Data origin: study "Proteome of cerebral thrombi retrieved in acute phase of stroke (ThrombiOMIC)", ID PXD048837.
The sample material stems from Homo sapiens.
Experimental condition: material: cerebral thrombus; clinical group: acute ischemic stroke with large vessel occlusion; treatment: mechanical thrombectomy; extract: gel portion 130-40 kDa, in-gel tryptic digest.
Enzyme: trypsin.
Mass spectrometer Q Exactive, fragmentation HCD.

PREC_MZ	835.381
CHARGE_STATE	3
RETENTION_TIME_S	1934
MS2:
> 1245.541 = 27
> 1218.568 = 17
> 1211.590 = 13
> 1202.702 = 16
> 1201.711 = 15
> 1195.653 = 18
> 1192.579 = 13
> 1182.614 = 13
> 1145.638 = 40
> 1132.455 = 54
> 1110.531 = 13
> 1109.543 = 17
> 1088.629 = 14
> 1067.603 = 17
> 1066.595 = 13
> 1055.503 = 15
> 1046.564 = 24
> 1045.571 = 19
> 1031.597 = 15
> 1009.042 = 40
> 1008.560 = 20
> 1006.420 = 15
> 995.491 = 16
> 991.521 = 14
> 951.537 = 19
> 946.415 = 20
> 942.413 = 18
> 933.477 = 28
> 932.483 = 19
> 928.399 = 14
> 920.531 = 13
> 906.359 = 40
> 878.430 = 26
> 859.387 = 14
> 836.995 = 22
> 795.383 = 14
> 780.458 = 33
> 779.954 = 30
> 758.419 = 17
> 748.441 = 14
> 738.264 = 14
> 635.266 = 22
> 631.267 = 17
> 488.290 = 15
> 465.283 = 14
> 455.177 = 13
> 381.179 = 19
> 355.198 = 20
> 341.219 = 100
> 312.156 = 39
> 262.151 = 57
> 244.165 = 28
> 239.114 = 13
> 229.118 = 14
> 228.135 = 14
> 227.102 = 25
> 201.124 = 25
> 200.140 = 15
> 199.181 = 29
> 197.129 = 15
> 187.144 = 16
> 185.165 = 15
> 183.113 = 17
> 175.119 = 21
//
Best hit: QVEDYPVDIYYLM(+15.99)DLSYSM(+15.99)K, fairly confident
Theoretical neutral mass: 2503.1175 Da; Intensity explained: 14%; Bond coverage: 6 of 19
Matched peaks: 381.18 [y3]; 859.39 [y7]; 1006.42 [y8]; 228.14 [b2]; 635.27 [b5]; 946.42 [b8]; 795.38 [y7-CH4SO]; 1055.50 [y9-CH4SO]; 1218.57 [y10-CH4SO]; 455.18 [b4-NH3]; 928.40 [b8-H2O]; 200.14 [a2]